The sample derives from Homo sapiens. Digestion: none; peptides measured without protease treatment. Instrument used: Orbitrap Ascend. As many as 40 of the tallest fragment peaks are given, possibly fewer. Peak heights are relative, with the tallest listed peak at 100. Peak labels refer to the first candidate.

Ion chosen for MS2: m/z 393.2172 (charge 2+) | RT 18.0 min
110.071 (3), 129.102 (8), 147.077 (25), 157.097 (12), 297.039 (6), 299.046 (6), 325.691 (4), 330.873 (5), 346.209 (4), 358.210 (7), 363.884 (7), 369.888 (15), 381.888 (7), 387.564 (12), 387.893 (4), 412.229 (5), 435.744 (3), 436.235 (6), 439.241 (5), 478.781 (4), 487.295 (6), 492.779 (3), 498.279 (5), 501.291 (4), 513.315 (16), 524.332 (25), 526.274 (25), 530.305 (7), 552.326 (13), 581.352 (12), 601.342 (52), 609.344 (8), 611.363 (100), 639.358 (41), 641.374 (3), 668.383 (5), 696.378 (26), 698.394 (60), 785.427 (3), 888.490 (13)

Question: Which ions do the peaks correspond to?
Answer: 147.08 -> y_2, 157.10 -> a_2, 412.23 -> b_4, 439.24 -> int(PARGG), 498.28 -> a_6, 526.27 -> b_6, 530.31 -> y_6, 552.33 -> int(PARGGI), 601.34 -> y_7, 611.36 -> a_7, 639.36 -> b_7, 668.38 -> a_8, 696.38 -> b_8, 698.39 -> y_8, 785.43 -> prec

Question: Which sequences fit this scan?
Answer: SPARGGIGA (99%)

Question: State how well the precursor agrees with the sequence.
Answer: The calculated m/z comes out at 393.2169, for an error of +0.9 ppm.

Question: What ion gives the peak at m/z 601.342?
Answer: The ion y_7 accounts for m/z 601.342: the last 7 residues (ARGGIGA), charge 1+.